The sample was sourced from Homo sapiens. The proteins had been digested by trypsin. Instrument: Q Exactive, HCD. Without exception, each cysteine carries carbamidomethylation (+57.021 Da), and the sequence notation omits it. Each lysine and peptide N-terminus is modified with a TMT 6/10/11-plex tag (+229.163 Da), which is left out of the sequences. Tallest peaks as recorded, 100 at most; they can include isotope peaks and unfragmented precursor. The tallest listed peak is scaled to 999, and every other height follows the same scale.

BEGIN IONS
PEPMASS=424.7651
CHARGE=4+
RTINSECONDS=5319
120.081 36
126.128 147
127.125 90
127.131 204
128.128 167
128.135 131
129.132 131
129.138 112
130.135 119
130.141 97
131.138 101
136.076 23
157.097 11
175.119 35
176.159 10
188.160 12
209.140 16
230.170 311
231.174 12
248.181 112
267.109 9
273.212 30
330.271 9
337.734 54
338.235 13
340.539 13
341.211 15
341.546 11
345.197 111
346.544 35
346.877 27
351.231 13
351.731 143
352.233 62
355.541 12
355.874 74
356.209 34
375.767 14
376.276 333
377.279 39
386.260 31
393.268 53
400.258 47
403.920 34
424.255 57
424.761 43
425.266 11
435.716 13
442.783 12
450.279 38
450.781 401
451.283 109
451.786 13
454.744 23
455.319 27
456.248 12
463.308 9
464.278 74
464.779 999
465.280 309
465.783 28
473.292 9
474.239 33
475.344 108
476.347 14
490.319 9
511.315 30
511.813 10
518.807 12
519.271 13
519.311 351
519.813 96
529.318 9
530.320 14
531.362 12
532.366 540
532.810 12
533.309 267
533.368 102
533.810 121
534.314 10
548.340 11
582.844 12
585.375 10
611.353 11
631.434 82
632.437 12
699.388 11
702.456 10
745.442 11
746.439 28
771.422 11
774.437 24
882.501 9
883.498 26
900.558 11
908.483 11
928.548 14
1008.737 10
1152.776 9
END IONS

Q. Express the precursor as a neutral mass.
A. 1695.031 Da; that is (m/z − 1.00728) times 4.

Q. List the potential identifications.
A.
- DKPEHVGVK (0.99)

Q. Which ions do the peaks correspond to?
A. tag reporter = 126.128, tag reporter = 127.125, tag reporter = 127.131, tag reporter = 128.128, tag reporter = 128.135, tag reporter = 129.132, tag reporter = 129.138, tag reporter = 130.135, tag reporter = 130.141, tag reporter = 131.138, internal VG = 157.097, whole tag = 230.170, whole tag isotope = 231.174, internal EH = 267.109, b1 = 345.197, b2²⁺ = 351.731, b2²⁺ isotope = 352.233, b5³⁺ = 355.874, b5³⁺ isotope = 356.209, y1 = 376.276, y1 isotope = 377.279, b3²⁺ = 400.258, internal KP = 455.319, b4²⁺ = 464.779, b4²⁺ isotope = 465.280, b4²⁺ 2nd isotope = 465.783, y2 = 475.344, y2 isotope = 476.347, y3 = 532.366, b5²⁺ = 533.309, y3 isotope = 533.368, b5²⁺ isotope = 533.810, b5²⁺ 2nd isotope = 534.314, b6²⁺ = 582.844, b7²⁺ = 611.353, y4 = 631.434, y4 isotope = 632.437, b2 = 702.456, a4 = 900.558, b4 = 928.548

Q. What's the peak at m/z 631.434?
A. m/z 631.434 is due to y4, that is, the last 4 residues (VGVK), charge 1+.